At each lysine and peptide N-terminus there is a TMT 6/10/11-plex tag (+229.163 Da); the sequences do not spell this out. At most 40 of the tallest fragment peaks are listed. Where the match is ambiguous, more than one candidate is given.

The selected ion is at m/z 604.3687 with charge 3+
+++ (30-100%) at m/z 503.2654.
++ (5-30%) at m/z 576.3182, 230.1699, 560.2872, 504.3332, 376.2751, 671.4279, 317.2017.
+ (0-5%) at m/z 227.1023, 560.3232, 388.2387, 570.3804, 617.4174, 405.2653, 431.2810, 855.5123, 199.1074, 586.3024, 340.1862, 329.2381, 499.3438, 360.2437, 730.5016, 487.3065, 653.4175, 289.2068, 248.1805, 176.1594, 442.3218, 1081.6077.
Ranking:
1) VLGATPSPELIQK [almost certain]
Elemental formula: C77[13C]8H145N17[15N]2O23
Calculated mass: 1810.0970 Da
Error: -7.0 ppm
Matched intensity: 22%
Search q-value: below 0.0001
Protein match: Aminopeptidase (NPEPPS, A0A5F5PJE0)
Protein positions: 824-836
Protein's organism: Equus caballus
Observed mass: 1810.084 Da
Identified fragments: 376.2751 y1 | 504.3332 y2 | 617.4174 y3 | 730.5016 y4 | 329.2381 b1 | 442.3218 b2 | 499.3438 b3 | 570.3804 b4 | 671.4279 b5 | 855.5123 b7 | 1081.6077 b9 | 487.3065 y2-NH3 | 653.4175 b5-H2O | 230.1699 whole tag

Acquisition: The sample analysed here came from Equus caballus. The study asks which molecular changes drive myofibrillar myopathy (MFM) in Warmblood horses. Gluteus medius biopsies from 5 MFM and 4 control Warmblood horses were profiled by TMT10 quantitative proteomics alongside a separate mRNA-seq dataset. Sample details: strain: Warmblood; material: gluteus medius muscle; mixed groups: myofibrillar myopathy and control horses in one TMT10 set; extract: RIPA buffer protein extract, tryptic peptides. Digestion of the proteins employed trypsin. Data were collected on Q Exactive HF.